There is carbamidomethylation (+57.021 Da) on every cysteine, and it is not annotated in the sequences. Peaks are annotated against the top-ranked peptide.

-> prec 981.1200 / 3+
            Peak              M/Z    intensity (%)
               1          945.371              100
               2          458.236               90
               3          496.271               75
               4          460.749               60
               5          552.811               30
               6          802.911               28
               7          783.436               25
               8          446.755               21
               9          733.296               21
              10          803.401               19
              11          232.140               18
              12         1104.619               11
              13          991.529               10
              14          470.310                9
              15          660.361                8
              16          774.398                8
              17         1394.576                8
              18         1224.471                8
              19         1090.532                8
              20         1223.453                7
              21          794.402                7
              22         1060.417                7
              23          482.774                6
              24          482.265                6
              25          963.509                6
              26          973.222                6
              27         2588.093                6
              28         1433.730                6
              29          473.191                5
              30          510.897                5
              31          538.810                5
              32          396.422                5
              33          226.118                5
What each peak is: 232.140: y2 +GR; 458.236: y4 +PE; 733.296: y6 +CD; 945.371: y8 +PD; 473.191: y8^2; 1060.417: y9 +D; 1223.453: y10 +Y; 470.310: b4; 783.436: b7 +PSE; 460.749: b8^2 +H; 991.529: b9 +A; 496.271: b9^2; 1104.619: b10 +L; 552.811: b10^2; 774.398: b14^2; 802.911: b15^2 +G; 794.402: b15-17^2
Proposed peptides:
* TLVRPSEHALVDNDGLYDPDCDPEGR via the M+1 peak - 90%
Modifications: only the fixed ones
Molecular formula: C123H190N36O46S
Theoretical neutral mass: 2939.3356 Da
Bonds covered: 13 of 25
Source protein: Tumor-associated calcium signal transducer 2 (TACSTD2, P09758)
Location: 88-113
Protein's organism: Homo sapiens
Measured neutral mass: 2940.338 Da (M+1 peak)
Residues whose order the peaks leave open: T1-R4, P5-E7, V11-D14, P19-D20, C21-D22, P23-E24, G25-R26

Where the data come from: The biological source of the sample is Homo sapiens. Experimental condition: material: lung tissue; clinical group: adjacent non-tumor lung; method: label-free LC-MS/MS, Q Exactive, basic reversed-phase fractionation; fraction: bRPLC fraction 05. The proteins were cleaved with trypsin. Fragmentation was carried out by HCD.